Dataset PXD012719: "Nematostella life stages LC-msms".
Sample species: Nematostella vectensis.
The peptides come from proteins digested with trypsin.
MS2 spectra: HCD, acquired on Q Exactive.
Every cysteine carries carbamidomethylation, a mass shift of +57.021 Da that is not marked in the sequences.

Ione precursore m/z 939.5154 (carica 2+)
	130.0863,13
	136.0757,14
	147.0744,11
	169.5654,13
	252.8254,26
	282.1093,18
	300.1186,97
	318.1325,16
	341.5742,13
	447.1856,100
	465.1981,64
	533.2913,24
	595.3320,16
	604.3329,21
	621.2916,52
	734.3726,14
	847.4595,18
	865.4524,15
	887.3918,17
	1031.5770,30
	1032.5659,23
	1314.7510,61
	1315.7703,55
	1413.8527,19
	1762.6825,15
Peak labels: y5 = 533.2913; y6 = 604.3329; y10 = 1031.5770; y13 = 1314.7510; y14 = 1413.8527; b3 = 318.1325; b4 = 465.1981; b6 = 621.2916; b7 = 734.3726; b8 = 847.4595; y1-NH3 = 130.0863; b3-H2O = 300.1186; b4-H2O = 447.1856
Best candidate: [+42.0106]-SSTFVGLLSNIIASADLK
Reliability: 90%
Chemical formula: C84H140N20O28 | Monoisotopic mass: 1877.0146 Da | Bond coverage: 8 of 17 | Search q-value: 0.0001 | Protein match: Mitochondria-eating protein (NEMVEDRAFT_v1g196536, A7RFS0) | Observed mass: 1877.016 Da